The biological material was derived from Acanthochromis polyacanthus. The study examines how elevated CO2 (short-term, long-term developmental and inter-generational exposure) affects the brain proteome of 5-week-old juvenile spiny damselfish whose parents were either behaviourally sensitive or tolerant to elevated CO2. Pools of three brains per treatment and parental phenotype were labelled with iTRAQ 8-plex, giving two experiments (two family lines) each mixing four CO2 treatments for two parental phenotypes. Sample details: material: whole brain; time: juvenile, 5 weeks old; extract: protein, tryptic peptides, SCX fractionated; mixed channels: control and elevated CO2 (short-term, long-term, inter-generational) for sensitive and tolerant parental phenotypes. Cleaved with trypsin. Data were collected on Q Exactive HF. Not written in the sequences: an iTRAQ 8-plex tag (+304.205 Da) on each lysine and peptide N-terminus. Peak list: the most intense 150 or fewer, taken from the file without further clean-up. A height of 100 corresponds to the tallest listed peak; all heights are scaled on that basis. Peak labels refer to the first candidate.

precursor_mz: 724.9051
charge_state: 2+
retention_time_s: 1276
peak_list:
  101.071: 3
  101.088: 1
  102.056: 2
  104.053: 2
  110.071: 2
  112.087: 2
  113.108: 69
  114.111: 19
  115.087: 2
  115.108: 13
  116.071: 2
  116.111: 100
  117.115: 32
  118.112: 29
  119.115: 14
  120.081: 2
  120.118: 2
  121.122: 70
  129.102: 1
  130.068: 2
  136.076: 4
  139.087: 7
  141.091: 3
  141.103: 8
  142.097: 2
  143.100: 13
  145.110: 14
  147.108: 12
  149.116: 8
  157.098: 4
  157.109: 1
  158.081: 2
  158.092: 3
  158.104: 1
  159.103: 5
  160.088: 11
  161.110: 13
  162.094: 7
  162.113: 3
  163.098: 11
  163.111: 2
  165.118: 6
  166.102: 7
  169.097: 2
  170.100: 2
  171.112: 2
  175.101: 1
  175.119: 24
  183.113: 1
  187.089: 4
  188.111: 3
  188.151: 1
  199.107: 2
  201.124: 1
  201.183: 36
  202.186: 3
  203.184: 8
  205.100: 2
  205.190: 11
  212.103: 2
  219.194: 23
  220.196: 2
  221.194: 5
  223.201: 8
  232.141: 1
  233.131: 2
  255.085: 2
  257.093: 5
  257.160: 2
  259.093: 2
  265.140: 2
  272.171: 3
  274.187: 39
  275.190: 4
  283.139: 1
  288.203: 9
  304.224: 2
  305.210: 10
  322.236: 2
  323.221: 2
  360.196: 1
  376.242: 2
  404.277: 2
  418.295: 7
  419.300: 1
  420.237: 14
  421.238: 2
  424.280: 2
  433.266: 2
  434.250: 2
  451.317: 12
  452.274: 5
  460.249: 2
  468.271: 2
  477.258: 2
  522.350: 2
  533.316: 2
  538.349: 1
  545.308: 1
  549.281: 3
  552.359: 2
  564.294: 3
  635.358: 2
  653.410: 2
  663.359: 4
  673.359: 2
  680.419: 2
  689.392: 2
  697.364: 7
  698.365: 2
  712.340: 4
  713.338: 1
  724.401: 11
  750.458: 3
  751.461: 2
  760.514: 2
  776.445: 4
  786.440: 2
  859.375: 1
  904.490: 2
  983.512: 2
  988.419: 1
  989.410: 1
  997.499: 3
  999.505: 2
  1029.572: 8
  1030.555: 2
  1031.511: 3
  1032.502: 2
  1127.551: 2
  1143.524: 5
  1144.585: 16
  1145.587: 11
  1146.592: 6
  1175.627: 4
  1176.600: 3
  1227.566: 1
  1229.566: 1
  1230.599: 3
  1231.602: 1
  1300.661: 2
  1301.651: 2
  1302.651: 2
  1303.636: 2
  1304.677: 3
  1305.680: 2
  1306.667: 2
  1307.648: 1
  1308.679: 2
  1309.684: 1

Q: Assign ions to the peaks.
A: 116.111 reporter, 121.122 reporter, 113.108 reporter, 274.187 y2, 117.115 reporter, 118.112 reporter, 175.119 y1, 114.111 reporter, 420.237 b1, 119.115 reporter, 115.108 reporter, 305.210 tag ion, 1029.572 y10, 663.359 b4, 275.190 y2 M+1, 776.445 b5, 1175.627 b9, 158.092 y1-NH3, 101.071 imm. Q, 564.294 b3, 904.490 b6, 421.238 b1 M+1, 112.087 imm. R-NH3, 120.118 reporter, 673.359 y6, 786.440 y7, 434.250 y8-H2O 2+, 477.258 b2, 257.160 y2-NH3, 545.308 y5, 157.109 y1-H2O

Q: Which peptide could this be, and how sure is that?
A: DGSVLQVGDVR
Estimated probability: 99%

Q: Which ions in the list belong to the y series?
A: y1, y2, y5, y6, y7 and y10.

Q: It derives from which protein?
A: 2',5'-phosphodiesterase 12 (A0A3Q1HV36), residues 136 to 146.

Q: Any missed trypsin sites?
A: Count: 0.